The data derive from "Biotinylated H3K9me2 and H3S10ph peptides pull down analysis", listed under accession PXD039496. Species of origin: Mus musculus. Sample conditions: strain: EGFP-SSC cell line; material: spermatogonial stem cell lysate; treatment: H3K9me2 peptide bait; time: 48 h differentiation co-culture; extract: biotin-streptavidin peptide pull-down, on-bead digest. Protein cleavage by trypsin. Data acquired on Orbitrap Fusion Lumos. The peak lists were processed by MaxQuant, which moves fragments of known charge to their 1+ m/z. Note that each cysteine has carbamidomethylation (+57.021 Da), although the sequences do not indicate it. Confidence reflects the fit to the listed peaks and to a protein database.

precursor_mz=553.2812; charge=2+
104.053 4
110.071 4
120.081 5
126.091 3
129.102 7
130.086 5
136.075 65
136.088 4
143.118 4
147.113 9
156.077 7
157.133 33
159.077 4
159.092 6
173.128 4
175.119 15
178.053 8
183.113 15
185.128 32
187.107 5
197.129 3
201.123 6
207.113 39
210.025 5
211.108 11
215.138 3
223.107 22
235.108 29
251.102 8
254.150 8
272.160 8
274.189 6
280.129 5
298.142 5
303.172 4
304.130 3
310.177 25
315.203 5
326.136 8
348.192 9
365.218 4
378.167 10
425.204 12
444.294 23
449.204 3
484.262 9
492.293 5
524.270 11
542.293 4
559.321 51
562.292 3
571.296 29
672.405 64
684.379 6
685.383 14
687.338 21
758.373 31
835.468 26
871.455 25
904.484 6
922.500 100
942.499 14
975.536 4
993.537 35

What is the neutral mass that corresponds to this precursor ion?
The value is 1104.548 Da, the product of (m/z − 1.00728) and 2.

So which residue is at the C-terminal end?
K = lysine.

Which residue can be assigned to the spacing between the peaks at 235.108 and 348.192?
The gap amounts to 113.084; the matching residue is leucine or isoleucine (L/I) at residue mass 113.084.

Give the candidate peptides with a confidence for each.
YALAYVDYK
Probability: 99%

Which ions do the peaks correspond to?
136.075: Y immonium; 207.113: a2; 758.373: y6; 235.108: b2; 310.177: y2; 871.455: y7; 687.338: y5; 942.499: y8; 425.204: y3; 524.270: y4; 378.167: int(YVD); 147.113: y1; 348.192: b3; 129.102: y1-H2O; 130.086: y1-NH3; 449.204: int(AYVD)

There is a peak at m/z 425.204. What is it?
mz=425.204; ion=y3; description=the last 3 residues (DYK), charge 1+

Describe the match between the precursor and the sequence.
Taking 553.2819 as the calculated m/z, the error equals -1.2 ppm.